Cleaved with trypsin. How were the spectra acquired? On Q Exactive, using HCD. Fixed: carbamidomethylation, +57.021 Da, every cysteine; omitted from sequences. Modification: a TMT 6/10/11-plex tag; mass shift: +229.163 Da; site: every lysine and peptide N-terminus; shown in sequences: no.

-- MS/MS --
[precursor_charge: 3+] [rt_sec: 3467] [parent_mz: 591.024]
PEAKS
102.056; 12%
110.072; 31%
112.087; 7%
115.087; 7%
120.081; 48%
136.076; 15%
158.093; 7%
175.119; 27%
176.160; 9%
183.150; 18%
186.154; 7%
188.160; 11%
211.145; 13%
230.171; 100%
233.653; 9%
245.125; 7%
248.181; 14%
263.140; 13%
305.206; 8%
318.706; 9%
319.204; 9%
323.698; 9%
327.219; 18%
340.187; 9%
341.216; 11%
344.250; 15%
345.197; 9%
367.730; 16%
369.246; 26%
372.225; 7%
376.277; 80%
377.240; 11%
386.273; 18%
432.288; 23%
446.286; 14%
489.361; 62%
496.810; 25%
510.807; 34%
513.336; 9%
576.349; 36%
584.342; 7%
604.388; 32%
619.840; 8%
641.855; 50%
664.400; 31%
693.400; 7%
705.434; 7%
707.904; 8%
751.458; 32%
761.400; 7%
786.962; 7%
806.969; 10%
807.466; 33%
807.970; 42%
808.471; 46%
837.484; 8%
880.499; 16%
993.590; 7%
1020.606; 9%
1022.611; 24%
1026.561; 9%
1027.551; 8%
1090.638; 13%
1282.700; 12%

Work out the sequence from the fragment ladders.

In neutral form, the 3+ precursor at m/z 591.024 has a mass of 1770.050 Da.

y series, C-terminal end first, starting from the mass of water plus a proton (19.018):
y1 376.277: +357.259 = K(+229.16)
y2 489.361: +113.084 = L/I
y3 604.388: +115.027 = D
y4 751.458: +147.070 = F
y5 880.499: +129.041 = E
y6 993.590: +113.091 = L/I
y7 1090.638: +97.048 = P
Step from the last y ion to MH+: 680.42 = residues left unassigned

The b ions, taken from the N-terminus, build up from a proton (1.007):
b1 386.273: +385.266 = R with the terminal +229.16
b ion 1020.606: +634.333 = residues left unassigned
b ion 1282.700: +262.094 = possibly D + F, or M + M (order not shown)
Subtract the last b ion from the whole peptide (MH+, less water): 470.35 = possibly K(+229.16) + L/I (order not shown)

Given the precursor mass, the b ion at 386.273 and the y ion at 1090.638 break bonds that are 295.15 apart: residues left unassigned

Putting the steps together: R{295.15}PLEFDLK. This is not a full sequence. L stands for leucine or isoleucine, which have the same mass.

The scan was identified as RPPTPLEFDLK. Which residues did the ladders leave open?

PPT weighs 295.153, for the gap of 295.15.
The peptide's calculated mass is 1770.045 Da.

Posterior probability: 99%
Ions assigned: 230.17 whole tag | 376.28 y1 | 489.36 y2 | 641.86 b9^2 | 120.08 F immonium | 510.81 b7^2 | 604.39 y3 | 751.46 y4 | 664.40 b4-NH3 | 386.27 b1 | 880.50 y5 | 446.29 b6^2 | 1090.64 y7 | 102.06 E immonium | 1282.70 b9 | 341.22 b4^2 | 233.65 b2-NH3^2 | 1020.61 b7 | 340.19 int. PLE | 584.34 b8^2 | 993.59 y6 | 112.09 R-NH3 immonium | 693.40 y10^2